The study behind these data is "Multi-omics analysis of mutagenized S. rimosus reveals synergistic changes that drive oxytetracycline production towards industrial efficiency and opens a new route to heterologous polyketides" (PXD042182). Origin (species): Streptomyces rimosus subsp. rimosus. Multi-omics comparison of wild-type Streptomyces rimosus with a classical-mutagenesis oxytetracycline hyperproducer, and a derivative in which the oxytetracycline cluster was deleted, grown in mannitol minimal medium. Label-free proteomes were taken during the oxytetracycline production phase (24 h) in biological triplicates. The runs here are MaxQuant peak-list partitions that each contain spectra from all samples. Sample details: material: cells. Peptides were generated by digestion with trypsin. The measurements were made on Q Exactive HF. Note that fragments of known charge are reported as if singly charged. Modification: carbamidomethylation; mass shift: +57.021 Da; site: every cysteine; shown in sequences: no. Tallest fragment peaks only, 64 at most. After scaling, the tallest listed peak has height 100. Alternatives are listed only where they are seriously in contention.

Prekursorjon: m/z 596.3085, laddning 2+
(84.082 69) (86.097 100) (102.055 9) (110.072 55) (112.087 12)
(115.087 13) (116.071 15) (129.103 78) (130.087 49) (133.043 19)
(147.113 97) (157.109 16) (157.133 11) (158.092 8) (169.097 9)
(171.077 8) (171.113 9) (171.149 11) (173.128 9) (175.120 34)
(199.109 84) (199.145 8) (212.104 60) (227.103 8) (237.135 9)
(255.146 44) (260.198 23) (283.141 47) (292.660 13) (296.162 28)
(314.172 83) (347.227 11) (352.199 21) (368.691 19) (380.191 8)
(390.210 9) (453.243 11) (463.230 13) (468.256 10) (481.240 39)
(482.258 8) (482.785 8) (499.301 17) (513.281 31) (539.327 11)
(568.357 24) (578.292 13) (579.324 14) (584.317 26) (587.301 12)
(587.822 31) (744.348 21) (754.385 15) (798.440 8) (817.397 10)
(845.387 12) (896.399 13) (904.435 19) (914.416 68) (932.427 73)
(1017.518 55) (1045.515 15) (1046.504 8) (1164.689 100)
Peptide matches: {"RGGIEACTSIK": 0.99}
Monoisotopic mass: 1190.6078 Da; Explained intensity: 54%; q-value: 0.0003; Species: Streptomyces rimosus; Measured neutral mass: 1190.602 Da; Residues whose order the peaks leave open: R1-E5
Ion assignments:
- imm(K-NH3), 84.082
- imm(L/I), 86.097
- imm(E), 102.055
- imm(R-NH3), 112.087
- y1-H2O, 129.103
- y1-NH3, 130.087
- imm(C(cam)), 133.043
- y1, 147.113
- y2, 260.198
- b6 2+, 292.660
- int IEA-H2O, 296.162
- int IEA, 314.172
- y3, 347.227
- y9-NH3 2+, 481.240
- b5, 513.281
- b6, 584.317
- parent-H2O 2+, 587.301
- b7, 744.348
- a8, 817.397
- b8, 845.387
- a9, 904.435
- b9-H2O, 914.416
- b9, 932.427
- y10-H2O, 1017.518
- b10, 1045.515